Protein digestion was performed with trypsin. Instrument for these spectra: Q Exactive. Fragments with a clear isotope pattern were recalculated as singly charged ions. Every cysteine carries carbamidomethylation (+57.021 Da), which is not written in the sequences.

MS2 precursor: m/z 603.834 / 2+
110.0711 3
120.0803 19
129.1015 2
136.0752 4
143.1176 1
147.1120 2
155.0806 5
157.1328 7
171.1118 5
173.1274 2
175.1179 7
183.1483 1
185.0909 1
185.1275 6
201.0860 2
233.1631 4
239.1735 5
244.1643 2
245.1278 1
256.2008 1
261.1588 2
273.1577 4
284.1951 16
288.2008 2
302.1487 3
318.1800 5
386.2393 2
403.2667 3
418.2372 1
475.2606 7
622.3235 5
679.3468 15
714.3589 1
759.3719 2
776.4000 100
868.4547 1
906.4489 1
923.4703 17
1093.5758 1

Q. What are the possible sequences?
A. LGIFPGFGGSVR
How sure: secure
Other possibilities: none found

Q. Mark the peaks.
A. y8 776.40, imm(F) 120.08, y9 923.47, b3 284.20, y7 679.35, y5 475.26, y1 175.12, b2 171.11, int PG 155.08, y6 622.32, int GIF 318.18, int IF-CO 233.16, int FPG 302.15, y8-NH3 759.37, int IF 261.16, a3 256.20, a2 143.12, int FP 245.13, y9-NH3 906.45, y4 418.24, y11 1093.58